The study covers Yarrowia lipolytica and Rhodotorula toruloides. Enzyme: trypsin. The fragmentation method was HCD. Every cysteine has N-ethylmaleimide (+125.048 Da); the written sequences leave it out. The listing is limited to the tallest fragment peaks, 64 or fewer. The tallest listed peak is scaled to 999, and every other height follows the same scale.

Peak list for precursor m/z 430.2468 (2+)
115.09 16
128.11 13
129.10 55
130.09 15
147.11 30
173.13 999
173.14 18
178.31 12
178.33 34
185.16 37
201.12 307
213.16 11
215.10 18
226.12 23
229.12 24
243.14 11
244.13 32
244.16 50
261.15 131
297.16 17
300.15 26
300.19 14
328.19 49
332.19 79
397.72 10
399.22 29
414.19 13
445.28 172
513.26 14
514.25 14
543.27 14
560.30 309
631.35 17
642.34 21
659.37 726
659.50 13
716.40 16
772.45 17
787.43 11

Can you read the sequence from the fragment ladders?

The precursor m/z of 430.2468 at charge 2+ translates to a neutral mass of 858.479 Da.

y series, C-terminal end first, starting from the mass of water plus a proton (19.018):
y1 147.11: +128.09 = K
y2 261.15: +114.04 = N
y3 332.19: +71.04 = A
y4 445.28: +113.09 = L/I
y5 560.30: +115.02 = D
y6 659.37: +99.07 = V
y7 772.45: +113.08 = L/I
The gap from the last y ion to the whole peptide (MH+) is 87.04, which corresponds to S

b ladder (N-terminus first), start = proton (1.007):
b2 201.12: +200.11 = a gap, perhaps L/I + S, or T + V
b3 300.19: +99.07 = V

Peptide matched to the spectrum: SLVDLANK, computed mass 858.481 Da. The masses do not tell L from I, so that choice is not read from the ladders.

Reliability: 99%
Assignments: y1-H2O 129.10 | y1-NH3 130.09 | y1 147.11 | a2 173.13 | internal LV-CO 185.16 | b2 201.12 | internal LV 213.16 | internal VD 215.10 | internal DL 229.12 | y2-H2O 243.14 | y2-NH3 244.13 | y2 261.15 | internal DLA 300.15 | b3 300.19 | internal LVD 328.19 | y3 332.19 | internal VDLA 399.22 | internal DLAN 414.19 | y4 445.28 | y5-NH3 543.27 | y5 560.30 | y6-NH3 642.34 | y6 659.37 | y7 772.45